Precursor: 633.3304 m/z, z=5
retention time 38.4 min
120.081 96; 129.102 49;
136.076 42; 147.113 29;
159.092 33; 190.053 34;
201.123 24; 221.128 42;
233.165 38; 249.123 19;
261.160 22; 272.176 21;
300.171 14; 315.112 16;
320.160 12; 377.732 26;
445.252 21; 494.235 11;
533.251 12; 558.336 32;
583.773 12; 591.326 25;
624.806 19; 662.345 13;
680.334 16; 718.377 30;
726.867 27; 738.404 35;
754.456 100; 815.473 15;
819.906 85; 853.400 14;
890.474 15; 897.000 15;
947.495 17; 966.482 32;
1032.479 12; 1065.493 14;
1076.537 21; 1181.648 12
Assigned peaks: y1 at 147.113 | y15 2+ at 897.000 | y19 3+ at 738.404 | b2 at 249.123 | b3 at 320.160 | y1-H2O at 129.102 | a2 at 221.128 | Imm-F at 120.081 | Imm-Y at 136.076
Putative IDs:
1. TFAVDETSVSGYIYHKLLGHEVEDVIIK (60%)

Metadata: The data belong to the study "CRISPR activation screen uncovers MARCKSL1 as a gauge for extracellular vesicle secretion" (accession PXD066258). This sample is of Homo sapiens origin. For digestion, trypsin was used. Method used for fragmentation: HCD.